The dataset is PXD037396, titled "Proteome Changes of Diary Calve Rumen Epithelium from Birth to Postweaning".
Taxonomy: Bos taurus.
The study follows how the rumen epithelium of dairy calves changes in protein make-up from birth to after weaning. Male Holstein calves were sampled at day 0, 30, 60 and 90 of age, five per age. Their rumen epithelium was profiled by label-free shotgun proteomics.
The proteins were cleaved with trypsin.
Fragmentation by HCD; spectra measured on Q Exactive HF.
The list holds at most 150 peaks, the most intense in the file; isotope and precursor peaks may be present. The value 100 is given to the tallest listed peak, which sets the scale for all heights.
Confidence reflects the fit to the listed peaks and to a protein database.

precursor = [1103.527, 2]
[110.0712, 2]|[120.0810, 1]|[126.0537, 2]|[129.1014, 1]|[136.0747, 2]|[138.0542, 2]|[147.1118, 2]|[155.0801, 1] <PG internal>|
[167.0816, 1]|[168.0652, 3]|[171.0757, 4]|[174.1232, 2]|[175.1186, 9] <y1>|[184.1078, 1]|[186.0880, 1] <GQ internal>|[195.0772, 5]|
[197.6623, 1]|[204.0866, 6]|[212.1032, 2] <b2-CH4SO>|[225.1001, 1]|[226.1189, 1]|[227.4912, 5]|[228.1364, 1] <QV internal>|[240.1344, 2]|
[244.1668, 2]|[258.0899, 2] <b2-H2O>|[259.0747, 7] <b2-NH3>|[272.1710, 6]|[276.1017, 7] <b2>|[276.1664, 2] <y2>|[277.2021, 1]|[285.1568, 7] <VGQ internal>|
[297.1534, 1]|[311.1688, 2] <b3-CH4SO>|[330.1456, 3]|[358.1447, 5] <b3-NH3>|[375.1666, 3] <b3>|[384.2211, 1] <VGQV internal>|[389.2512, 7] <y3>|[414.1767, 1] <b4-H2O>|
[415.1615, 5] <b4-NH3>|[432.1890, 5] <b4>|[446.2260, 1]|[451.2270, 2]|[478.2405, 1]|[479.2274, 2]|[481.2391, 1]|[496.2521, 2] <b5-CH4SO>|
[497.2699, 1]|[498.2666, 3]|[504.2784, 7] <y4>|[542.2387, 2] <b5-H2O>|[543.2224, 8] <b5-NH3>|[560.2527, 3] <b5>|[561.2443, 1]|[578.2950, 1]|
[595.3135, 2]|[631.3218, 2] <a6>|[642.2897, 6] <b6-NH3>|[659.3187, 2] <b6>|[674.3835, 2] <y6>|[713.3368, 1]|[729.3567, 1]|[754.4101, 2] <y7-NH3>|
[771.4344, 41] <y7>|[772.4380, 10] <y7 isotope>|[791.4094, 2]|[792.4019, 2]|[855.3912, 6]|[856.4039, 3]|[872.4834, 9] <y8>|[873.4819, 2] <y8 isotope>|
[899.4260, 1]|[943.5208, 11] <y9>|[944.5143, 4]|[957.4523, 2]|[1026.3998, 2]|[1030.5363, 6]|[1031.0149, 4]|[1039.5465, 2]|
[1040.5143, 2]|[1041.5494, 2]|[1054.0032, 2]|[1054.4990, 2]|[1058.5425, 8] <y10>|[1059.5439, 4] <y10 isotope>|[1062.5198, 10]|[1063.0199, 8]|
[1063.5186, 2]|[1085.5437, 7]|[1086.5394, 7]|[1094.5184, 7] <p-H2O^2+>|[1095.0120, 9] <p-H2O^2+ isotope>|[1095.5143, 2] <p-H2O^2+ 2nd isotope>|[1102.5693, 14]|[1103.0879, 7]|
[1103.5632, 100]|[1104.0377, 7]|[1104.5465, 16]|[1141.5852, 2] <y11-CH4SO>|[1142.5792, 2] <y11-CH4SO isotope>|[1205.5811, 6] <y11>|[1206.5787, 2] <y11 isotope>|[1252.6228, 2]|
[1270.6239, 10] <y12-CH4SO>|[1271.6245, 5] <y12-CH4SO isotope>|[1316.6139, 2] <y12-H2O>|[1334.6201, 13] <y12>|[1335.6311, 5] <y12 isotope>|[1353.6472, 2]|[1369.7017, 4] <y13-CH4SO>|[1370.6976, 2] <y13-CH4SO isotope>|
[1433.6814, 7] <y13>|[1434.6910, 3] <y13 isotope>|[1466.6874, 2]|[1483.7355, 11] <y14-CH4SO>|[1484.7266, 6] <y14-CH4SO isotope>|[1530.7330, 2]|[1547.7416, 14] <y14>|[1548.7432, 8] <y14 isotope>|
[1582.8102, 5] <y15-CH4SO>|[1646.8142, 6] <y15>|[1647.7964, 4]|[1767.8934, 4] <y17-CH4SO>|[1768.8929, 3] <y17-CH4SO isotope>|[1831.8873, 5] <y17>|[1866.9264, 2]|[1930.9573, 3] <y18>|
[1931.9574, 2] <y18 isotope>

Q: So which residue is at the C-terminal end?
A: R, arginine.

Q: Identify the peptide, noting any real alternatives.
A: QM[+15.9949]VGQVNVEM[+15.9949]DATPGIDLTR, probability 0.99